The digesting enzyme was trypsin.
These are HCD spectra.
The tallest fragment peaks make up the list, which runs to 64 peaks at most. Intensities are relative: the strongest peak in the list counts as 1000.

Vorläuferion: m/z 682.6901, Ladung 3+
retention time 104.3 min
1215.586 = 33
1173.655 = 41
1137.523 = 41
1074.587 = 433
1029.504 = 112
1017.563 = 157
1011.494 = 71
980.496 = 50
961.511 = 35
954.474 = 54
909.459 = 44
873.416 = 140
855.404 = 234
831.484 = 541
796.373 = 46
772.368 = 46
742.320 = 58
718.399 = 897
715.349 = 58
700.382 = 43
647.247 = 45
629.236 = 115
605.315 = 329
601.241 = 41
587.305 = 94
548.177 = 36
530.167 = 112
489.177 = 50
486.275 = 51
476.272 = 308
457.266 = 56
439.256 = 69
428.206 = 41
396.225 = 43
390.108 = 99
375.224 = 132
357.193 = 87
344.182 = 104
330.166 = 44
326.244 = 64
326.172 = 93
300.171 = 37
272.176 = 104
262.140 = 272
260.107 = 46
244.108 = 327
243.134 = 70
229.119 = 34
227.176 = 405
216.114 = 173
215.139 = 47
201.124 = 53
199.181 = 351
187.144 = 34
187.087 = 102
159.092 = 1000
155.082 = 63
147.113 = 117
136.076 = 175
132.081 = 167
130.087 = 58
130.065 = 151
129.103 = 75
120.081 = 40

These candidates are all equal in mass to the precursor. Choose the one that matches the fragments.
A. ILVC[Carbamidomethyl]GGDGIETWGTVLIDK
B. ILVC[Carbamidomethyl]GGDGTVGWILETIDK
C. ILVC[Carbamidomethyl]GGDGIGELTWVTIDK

B. Match counts for b and y ions: 8 for A, 18 for B and 9 for C.

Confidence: 99%
Annotation: 129.103 is y1-H2O, 130.087 is y1-NH3, 147.113 is y1, 159.092 is imm. W, 187.144 is internal-TI-CO, 199.181 is a2, 201.124 is internal-TV, 215.139 is internal-TI, 216.114 is internal-GW-CO, 227.176 is b2, 229.119 is internal-ID, 243.134 is internal-LE, 244.108 is internal-GW, 260.107 is internal-VC[Carbamidomethyl], 262.140 is y2, 272.176 is internal-WI-CO, 300.171 is internal-WI, 326.172 is internal-LET-H2O, 326.244 is b3, 330.166 is internal-TID, 344.182 is internal-LET, 357.193 is internal-GWI, 375.224 is y3, 390.108 is internal-C[Carbamidomethyl]GGD, 457.266 is internal-ILET, 476.272 is y4, 486.275 is b4, 587.305 is y5-H2O, 605.315 is y5, 700.382 is y6-H2O, 715.349 is b7, 718.399 is y6, 772.368 is b8, 831.484 is y7, 855.404 is b9-H2O, 873.416 is b9, 954.474 is b10-H2O, 1011.494 is b11-H2O, 1017.563 is y8, 1029.504 is b11, 1074.587 is y9, 1173.655 is y10, 1215.586 is b12